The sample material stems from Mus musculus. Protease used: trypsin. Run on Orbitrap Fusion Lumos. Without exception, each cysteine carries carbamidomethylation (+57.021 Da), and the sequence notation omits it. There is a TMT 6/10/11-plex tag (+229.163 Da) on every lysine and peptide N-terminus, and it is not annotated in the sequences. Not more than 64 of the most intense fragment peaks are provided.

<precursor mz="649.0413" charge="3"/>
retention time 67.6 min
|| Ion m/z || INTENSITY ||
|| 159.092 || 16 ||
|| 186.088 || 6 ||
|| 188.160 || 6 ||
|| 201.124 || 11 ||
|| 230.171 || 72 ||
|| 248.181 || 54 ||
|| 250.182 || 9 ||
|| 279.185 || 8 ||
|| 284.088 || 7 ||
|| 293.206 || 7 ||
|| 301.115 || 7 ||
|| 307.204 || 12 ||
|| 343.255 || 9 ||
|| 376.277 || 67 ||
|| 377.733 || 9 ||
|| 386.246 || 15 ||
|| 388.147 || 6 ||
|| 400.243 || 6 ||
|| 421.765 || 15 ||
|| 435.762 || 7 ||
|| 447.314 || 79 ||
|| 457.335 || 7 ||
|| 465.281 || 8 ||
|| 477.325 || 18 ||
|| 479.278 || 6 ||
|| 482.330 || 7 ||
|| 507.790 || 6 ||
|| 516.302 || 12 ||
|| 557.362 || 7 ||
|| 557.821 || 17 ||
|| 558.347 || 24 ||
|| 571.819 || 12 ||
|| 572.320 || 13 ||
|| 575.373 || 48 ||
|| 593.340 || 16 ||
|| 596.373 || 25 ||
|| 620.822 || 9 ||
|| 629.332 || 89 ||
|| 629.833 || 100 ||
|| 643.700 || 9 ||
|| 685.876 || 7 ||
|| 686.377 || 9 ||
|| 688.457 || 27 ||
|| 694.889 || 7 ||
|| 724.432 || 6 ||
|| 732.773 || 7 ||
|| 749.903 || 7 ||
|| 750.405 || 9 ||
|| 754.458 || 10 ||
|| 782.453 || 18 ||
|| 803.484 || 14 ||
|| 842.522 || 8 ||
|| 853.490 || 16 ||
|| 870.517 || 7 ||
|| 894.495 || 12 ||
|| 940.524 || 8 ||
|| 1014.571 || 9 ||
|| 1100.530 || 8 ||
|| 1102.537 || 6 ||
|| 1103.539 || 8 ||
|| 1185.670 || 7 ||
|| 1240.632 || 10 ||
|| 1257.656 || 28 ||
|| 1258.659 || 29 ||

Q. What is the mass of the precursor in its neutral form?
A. Using (m/z − 1.00728) × 3, the mass is 1944.102 Da.

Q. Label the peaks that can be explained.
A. 376.28 (y1 +K) | 447.31 (y2 +A) | 575.37 (y3 +Q) | 688.46 (y4 +L) | 803.48 (y5 +D) | 343.26 (b1 +L) | 250.18 (b2^2 +R) | 307.20 (b3^2 +N) | 400.24 (b4^2 +W) | 870.52 (b5 +A) | 435.76 (b5^2) | 479.28 (b6^2 +S) | 1014.57 (b7 +G) | 507.79 (b7^2) | 571.82 (b8^2 +Q) | 1257.66 (b9 +D) | 629.33 (b9^2) | 685.88 (b10^2 +L) | 749.90 (b11^2 +Q) | 557.36 (y3-18) | 558.35 (y3-17) | 482.33 (b2-17) | 596.37 (b3-17) | 782.45 (b4-17) | 853.49 (b5-17) | 940.52 (b6-17) | 1240.63 (b9-17) | 620.82 (b9-17^2) | 842.52 (a5) | 186.09 (int(GQ)) | 301.12 (int(GQD)) | 388.15 (int(SGQD)) | 159.09 (imm. W) | 230.17 (intact tag) | 572.32 (b8^2 iso1) | 629.83 (b9^2 iso1) | 686.38 (b10^2 iso1) | 750.41 (b11^2 iso1) | 1258.66 (b9 iso1)

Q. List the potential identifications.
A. LRNWASGQDLQAK, 99%

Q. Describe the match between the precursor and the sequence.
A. From the calculated m/z, 649.0388, an error of +3.8 ppm follows.

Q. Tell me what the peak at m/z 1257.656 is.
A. m/z 1257.656 is due to b9, that is, the first 9 residues (LRNWASGQD), charge 1+.

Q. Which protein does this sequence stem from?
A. NADH dehydrogenase [ubiquinone] 1 alpha subcomplex subunit 7 (Ndufa7, Q9Z1P6), residues 11 to 23.

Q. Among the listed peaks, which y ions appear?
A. y1, y2, y3, y4 and y5.